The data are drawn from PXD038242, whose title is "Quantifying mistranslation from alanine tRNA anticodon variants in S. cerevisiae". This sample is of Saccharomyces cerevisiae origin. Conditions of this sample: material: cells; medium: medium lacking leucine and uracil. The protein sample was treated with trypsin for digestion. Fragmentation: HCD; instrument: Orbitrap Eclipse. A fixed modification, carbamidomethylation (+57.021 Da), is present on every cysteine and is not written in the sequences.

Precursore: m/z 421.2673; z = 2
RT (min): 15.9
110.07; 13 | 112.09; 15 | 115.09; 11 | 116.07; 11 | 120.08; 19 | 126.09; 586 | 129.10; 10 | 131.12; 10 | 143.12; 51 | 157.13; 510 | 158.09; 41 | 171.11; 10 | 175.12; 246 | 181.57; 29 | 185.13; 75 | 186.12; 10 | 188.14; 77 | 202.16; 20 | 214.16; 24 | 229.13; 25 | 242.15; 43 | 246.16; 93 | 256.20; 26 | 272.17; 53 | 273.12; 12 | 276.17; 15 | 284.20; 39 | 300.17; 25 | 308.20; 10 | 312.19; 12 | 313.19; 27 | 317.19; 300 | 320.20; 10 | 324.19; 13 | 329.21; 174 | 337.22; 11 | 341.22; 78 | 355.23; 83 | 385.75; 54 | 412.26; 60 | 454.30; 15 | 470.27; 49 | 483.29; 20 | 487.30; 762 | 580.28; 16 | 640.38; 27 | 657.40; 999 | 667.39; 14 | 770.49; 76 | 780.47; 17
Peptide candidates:
#1 ALK[+42.0106]K[+42.0106]AAR - probable, 90%
Mods: acetylation on K3 and acetylation on K4; Elemental formula: C37H68N12O10; Precursor error: +2.3 ppm; Cleavages seen: 6 of 6; Protein match: Very-long-chain 3-oxoacyl-CoA reductase (IFA38, P38286); Residues the ladder does not order: none
Peak identities:
657.40	y5
487.30	y4
126.09	Imm-K(ac)-NH3
157.13	a2
317.19	y3
175.12	y1
329.21	y5 2+
246.16	y2
355.23	b3
341.22	internal K[+42.0106]K[+42.0106]
770.49	y6
185.13	b2
412.26	internal K[+42.0106]K[+42.0106]A
385.75	y6 2+
143.12	Imm-K(ac)
470.27	y4-NH3
242.15	internal K[+42.0106]A
158.09	y1-NH3
284.20	internal LK[+42.0106]
313.19	internal K[+42.0106]AA
640.38	y5-NH3
256.20	internal LK[+42.0106]-CO
229.13	y2-NH3
300.17	y3-NH3
214.16	internal K[+42.0106]A-CO
483.29	internal K[+42.0106]K[+42.0106]AA
454.30	internal LK[+42.0106]K[+42.0106]
112.09	Imm-R-NH3
337.22	b3-H2O